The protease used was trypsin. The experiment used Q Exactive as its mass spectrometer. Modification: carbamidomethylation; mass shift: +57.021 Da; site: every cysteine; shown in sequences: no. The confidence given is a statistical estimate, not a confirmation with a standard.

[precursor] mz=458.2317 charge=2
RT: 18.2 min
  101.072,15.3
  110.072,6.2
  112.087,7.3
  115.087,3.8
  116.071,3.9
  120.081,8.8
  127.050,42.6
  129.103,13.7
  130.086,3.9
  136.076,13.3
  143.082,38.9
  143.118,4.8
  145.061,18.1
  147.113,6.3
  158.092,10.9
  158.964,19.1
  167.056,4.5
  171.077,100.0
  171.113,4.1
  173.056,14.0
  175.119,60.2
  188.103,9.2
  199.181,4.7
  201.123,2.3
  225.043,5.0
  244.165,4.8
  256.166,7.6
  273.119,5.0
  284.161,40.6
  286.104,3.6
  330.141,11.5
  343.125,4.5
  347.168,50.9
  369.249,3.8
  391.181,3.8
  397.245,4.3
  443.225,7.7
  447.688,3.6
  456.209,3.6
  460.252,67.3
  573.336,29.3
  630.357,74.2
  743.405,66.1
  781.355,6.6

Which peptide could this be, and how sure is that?
GDP[Oxidation]GLLGDR
Confidence: strong, 90%
Also possible: -

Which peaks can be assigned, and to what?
{"112.09": "Imm-R-NH3", "143.08": "int. P[Oxidation]G-CO", "143.12": "int. GL-CO", "145.06": "a2", "158.09": "y1-NH3", "171.08": "int. P[Oxidation]G", "171.11": "int. GL", "173.06": "b2", "175.12": "y1", "273.12": "y2-NH3", "284.16": "int. P[Oxidation]GL", "286.10": "b3", "330.14": "y3-NH3", "343.13": "b4", "347.17": "y3", "397.25": "int. P[Oxidation]GLL", "443.23": "y4-NH3", "456.21": "b5", "460.25": "y4", "573.34": "y5", "630.36": "y6", "743.41": "y7"}

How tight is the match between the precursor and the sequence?
Error in ppm: +3.4 (calculated m/z 458.2302).

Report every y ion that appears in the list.
y1, y3, y4, y5, y6 and y7.

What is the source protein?
Collagen type IV alpha 2 chain (COL4A2, F6Q0M8), residues 936 to 944.